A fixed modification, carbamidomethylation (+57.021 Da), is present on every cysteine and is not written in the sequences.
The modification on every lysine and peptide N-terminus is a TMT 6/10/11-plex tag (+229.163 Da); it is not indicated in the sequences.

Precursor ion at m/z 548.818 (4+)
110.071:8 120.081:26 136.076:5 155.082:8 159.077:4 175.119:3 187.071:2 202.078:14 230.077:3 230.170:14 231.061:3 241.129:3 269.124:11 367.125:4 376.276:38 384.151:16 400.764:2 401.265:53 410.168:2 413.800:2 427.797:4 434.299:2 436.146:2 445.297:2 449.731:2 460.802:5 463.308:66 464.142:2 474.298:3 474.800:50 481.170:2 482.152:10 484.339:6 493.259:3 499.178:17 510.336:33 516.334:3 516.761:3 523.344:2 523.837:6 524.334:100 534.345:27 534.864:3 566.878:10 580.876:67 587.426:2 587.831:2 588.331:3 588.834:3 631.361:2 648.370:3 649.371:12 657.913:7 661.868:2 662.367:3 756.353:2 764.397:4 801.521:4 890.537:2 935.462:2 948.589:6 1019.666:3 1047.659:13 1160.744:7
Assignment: KVDFVIPGNDDASK
ID confidence: 99%
PTMs: only the fixed ones
Formula: C90[13C]12H165N20[15N]3O29
Monoisotopic mass: 2191.2457 Da
Intensity explained: 79%
Bonds covered: 12 of 13
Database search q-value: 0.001
Measured neutral mass: 2191.243 Da
Order not shown by the fragments: V2-D3
Ion assignments: 120.081 is imm. F, 155.082 is PG internal, 159.077 is AS internal, 187.071 is DA internal, 230.077 is ND internal, 230.170 is whole tag, 231.061 is DD internal, 269.124 is PGN internal, 376.276 is y1, 384.151 is PGND internal, 401.265 is b3++, 445.297 is y2-H2O, 463.308 is y2, 474.800 is b4++, 499.178 is PGNDD internal, 516.334 is y3-H2O, 516.761 is y8++, 524.334 is b5++, 534.345 is y3, 580.876 is b6++, 587.426 is b1, 631.361 is y4-H2O, 649.371 is y4, 657.913 is b8++, 764.397 is y5, 801.521 is b3, 935.462 is y7, 948.589 is b4, 1019.666 is a5, 1047.659 is b5, 1160.744 is b6

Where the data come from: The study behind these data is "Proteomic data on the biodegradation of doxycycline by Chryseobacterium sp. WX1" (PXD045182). Organism(s): Chryseobacterium sp. P567. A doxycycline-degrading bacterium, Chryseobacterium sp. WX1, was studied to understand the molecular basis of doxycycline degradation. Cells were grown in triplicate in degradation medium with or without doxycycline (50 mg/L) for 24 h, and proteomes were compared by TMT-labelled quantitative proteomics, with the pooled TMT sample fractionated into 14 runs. Experimental condition: strain: WX1; material: cells; time: 24 h; medium: doxycycline degradation medium. Cleavage enzyme: trypsin. Instrument: Orbitrap Exploris 480 (fragmentation by HCD).